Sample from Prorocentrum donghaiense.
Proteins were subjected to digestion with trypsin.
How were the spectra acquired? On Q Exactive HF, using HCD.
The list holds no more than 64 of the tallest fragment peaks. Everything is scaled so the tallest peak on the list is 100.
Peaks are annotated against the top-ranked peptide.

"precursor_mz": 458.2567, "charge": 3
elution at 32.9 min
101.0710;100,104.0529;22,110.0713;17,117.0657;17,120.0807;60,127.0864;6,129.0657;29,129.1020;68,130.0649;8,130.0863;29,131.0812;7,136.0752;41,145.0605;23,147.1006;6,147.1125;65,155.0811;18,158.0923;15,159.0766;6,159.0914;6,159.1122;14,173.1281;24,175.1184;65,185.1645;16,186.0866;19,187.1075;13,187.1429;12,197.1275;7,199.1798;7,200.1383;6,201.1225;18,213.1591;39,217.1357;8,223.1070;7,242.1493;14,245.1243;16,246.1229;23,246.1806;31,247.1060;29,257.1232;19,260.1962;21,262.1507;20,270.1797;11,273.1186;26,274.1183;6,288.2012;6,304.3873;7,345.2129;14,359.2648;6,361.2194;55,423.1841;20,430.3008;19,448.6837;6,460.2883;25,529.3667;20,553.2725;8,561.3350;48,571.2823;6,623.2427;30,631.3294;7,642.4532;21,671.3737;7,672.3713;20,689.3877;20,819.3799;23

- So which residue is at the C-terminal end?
  R = arginine.

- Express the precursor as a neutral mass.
  1371.748 Da, the result of (m/z minus 1.00728) times 3.

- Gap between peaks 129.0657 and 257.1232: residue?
  Difference 128.0575, in line with glutamine (Q) (residue mass 128.0586).

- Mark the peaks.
  a2 101.0710; y1 175.1184; y3 361.2194; y5 561.3350; b2 129.0657; y4 460.2883; y6 689.3877; y2 262.1507; y6-NH3 672.3713; b3 257.1232; y2-NH3 245.1243; y1-NH3 158.0923; b6-H2O 553.2725; b6 571.2823

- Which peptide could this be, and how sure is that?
  #1 AGQQSVLQTVVSR (0.99)

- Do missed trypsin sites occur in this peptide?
  No missed sites.

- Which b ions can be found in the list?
  b2, b3 and b6.

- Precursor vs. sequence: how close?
  The calculated value is m/z 458.2563, and the resulting error is +0.9 ppm.

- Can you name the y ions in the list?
  y1, y2, y3, y4, y5 and y6.